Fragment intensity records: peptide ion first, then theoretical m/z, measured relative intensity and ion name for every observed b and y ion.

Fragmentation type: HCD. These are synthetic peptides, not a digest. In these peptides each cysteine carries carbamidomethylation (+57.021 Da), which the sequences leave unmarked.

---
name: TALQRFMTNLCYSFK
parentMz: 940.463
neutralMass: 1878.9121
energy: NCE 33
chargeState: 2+
masses: [147.11, 173.09, 286.18, 294.18, 381.21, 532.27, 544.28, 570.34, 588.81, 704.31, 717.40, 797.88, 817.39, 848.44, 854.42, 889.94, 949.49, 1032.48, 1063.54, 1163.52, 1176.62, 1310.59, 1336.65, 1499.71, 1586.75, 1733.81]
heights: [61, 19, 6, 92, 100, 31, 60, 27, 27, 50, 9, 5, 13, 36, 8, 7, 33, 12, 67, 12, 80, 15, 47, 27, 42, 16]
assignment: ["y1", "b2", "b3", "y2", "y3", "b9^2+", "y4", "b5", "b10^2+", "y5", "b6", "y12^2+", "y6", "b7", "y13^2+", "y14^2+", "b8", "y8", "b9", "y9", "b10", "y10", "b11", "b12", "b13", "b14"]

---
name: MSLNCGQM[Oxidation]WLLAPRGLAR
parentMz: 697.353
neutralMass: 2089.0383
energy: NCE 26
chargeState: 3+
masses: [175.12, 219.08, 332.16, 335.21, 370.73, 427.27, 446.21, 483.81, 576.85, 606.24, 650.37, 714.40, 742.91, 822.93, 879.95, 936.49, 980.01]
heights: [15, 26, 9, 8, 31, 14, 14, 9, 17, 4, 17, 17, 100, 91, 96, 29, 33]
assignment: ["y1", "b2", "b3", "y6^2+", "y7^2+", "y8^2+", "b4", "y9^2+", "y10^2+", "b5", "y11^2+", "y12^2+", "y13^2+", "y14^2+", "y15^2+", "y16^2+", "y17^2+"]

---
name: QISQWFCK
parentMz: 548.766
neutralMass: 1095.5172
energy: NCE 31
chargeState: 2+
masses: [147.11, 242.15, 307.14, 329.18, 428.19, 454.21, 640.29, 643.32, 768.35, 855.38, 950.42, 968.47]
heights: [25, 12, 65, 8, 2, 52, 67, 2, 9, 100, 3, 9]
assignment: ["y1", "b2", "y2", "b3", "y6^2+", "y3", "y4", "b5", "y5", "y6", "b7", "y7"]

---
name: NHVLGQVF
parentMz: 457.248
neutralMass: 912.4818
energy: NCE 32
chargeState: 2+
masses: [166.09, 252.11, 265.15, 351.18, 464.26, 521.28, 649.34, 748.41]
heights: [100, 64, 11, 85, 37, 36, 84, 15]
assignment: ["y1", "b2", "y2", "b3", "b4", "b5", "b6", "b7"]

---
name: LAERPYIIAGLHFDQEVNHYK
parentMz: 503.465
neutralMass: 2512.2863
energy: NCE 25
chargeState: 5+
masses: [147.11, 185.13, 235.64, 310.18, 330.68, 365.70, 422.24, 439.54, 447.24, 459.23, 477.23, 478.78, 496.24, 519.92, 557.61, 561.28, 590.28, 658.80, 660.35, 715.35, 730.39, 734.05, 743.86, 779.38, 789.39, 798.93, 835.92, 843.47, 862.96, 892.46, 917.45, 1032.47, 1084.61, 1179.54]
heights: [4, 21, 1, 7, 6, 9, 12, 4, 5, 5, 2, 2, 8, 29, 22, 21, 8, 18, 19, 6, 65, 3, 47, 100, 4, 1, 46, 21, 4, 2, 1, 3, 2, 6]
assignment: ["y1", "b2", "b4^2+", "y2", "y5^2+", "b6^2+", "b7^2+", "y10^3+", "y3", "y7^2+", "y11^3+", "b8^2+", "y12^3+", "y13^3+", "y14^3+", "y4", "y9^2+", "y10^2+", "y5", "y11^2+", "b6", "y18^3+", "y12^2+", "y13^2+", "y6", "b14^2+", "y14^2+", "b7", "b15^2+", "y15^2+", "y7", "y8", "b10", "y9"]

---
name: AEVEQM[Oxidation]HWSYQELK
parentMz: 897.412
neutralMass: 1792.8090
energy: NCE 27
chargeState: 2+
masses: [147.11, 201.09, 260.20, 300.16, 389.24, 429.20, 517.30, 680.36, 683.32, 703.30, 747.84, 767.39, 767.82, 797.37, 841.35, 953.47, 1027.43, 1090.53, 1114.46, 1237.57, 1405.58, 1534.63, 1647.71]
heights: [40, 40, 80, 40, 40, 20, 40, 40, 20, 40, 60, 80, 60, 100, 40, 80, 40, 80, 20, 40, 20, 60, 20]
assignment: ["y1", "b2", "y2", "b3", "y3", "b4", "y4", "y5", "y10^2+", "b11^2+", "y11^2+", "y6", "b12^2+", "y12^2+", "b7", "y7", "b8", "y8", "b9", "y9", "b11", "b12", "b13"]

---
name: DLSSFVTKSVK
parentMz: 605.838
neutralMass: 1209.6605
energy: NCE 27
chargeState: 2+
masses: [147.11, 229.12, 246.18, 316.15, 333.21, 403.18, 404.75, 448.27, 461.31, 491.78, 548.32, 550.25, 562.36, 649.32, 661.42, 750.37, 808.49, 895.52, 965.49, 982.56, 1064.56]
heights: [21, 57, 4, 19, 14, 5, 8, 16, 8, 98, 31, 5, 30, 5, 37, 3, 41, 50, 8, 100, 6]
assignment: ["y1", "b2", "y2", "b3", "y3", "b4", "y7^2+", "y8^2+", "y4", "y9^2+", "y10^2+", "b5", "y5", "b6", "y6", "b7", "y7", "y8", "b9", "y9", "b10"]

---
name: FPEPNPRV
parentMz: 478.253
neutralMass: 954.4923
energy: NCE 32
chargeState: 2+
masses: [245.13, 291.67, 371.24, 374.17, 404.72, 485.28, 582.34, 711.38, 808.43]
heights: [13, 11, 8, 5, 20, 3, 100, 27, 14]
assignment: ["b2", "y5^2+", "y3", "b3", "y7^2+", "y4", "y5", "y6", "y7"]

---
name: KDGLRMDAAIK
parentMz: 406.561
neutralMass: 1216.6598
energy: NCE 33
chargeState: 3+
masses: [147.11, 244.13, 260.20, 331.23, 402.27, 408.71, 414.23, 444.22, 459.27, 479.74, 487.78, 517.30, 536.28, 545.29, 648.34, 816.40, 887.44, 958.48]
heights: [100, 5, 21, 3, 13, 12, 1, 17, 1, 20, 41, 3, 5, 63, 3, 6, 9, 26]
assignment: ["y1", "b2", "y2", "y3", "y4", "b7^2+", "b4", "b8^2+", "y8^2+", "b9^2+", "y9^2+", "y5", "b10^2+", "y10^2+", "y6", "b7", "b8", "b9"]

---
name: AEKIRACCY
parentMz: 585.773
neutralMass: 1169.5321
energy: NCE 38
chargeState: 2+
masses: [182.08, 201.09, 329.18, 335.21, 342.11, 415.22, 442.27, 485.73, 495.24, 502.14, 550.25, 598.37, 669.40, 729.28, 829.43, 842.36, 970.46, 989.47, 1099.50]
heights: [16, 18, 3, 2, 30, 4, 7, 22, 3, 6, 4, 14, 6, 59, 10, 100, 80, 2, 9]
assignment: ["y1", "b2", "b3", "b6^2+", "y2", "b7^2+", "b4", "y7^2+", "b8^2+", "y3", "y8^2+", "b5", "b6", "y5", "b7", "y6", "y7", "b8", "y8"]

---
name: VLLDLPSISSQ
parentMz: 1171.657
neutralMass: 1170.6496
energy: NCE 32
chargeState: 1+
masses: [147.08, 213.16, 234.11, 321.14, 326.24, 434.22, 441.27, 521.26, 554.35, 618.31, 651.41, 731.39, 738.44, 851.52]
heights: [5, 19, 6, 8, 5, 6, 52, 2, 16, 100, 2, 12, 13, 3]
assignment: ["y1", "b2", "y2", "y3", "b3", "y4", "b4", "y5", "b5", "y6", "b6", "y7", "b7", "b8"]